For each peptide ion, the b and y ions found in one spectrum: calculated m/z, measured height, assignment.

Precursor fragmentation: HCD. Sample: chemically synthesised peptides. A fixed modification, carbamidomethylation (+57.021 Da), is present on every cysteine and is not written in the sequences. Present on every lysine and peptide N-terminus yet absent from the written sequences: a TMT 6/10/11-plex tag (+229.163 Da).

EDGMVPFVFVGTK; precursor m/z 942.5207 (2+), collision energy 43
359.213	21	b1
376.276	30	y1
474.240	56	b2
477.323	15	y2
531.261	73	b3
534.345	49	y3
562.339	3	y8(2+)
633.413	19	y4
662.302	100	b4
761.370	47	b5
780.482	16	y5
858.423	4	b6
879.550	5	y6
1005.491	11	b7
1026.619	1	y7
1104.560	5	b8
1123.671	11	y8
1251.628	2	b9

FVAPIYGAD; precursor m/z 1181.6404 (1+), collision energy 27
377.239	16	b1
425.167	8	y4
476.307	41	b2
547.344	100	b3
635.304	24	y6
644.397	7	b4
706.341	11	y7
757.481	37	b5
805.409	2	y8
920.544	30	b6
977.566	13	b7
1048.603	21	b8

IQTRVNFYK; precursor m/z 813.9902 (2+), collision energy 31
343.254	46	b1
376.276	100	y1
471.313	25	b2
539.339	36	y2
544.824	8	b7(2+)
572.361	12	b3
578.837	16	y7(2+)
626.356	11	b8(2+)
642.867	16	y8(2+)
800.450	37	y4
827.530	15	b5
899.519	44	y5
1055.620	11	y6
1088.641	20	b7
1156.668	17	y7
1251.705	46	b8
1284.726	51	y8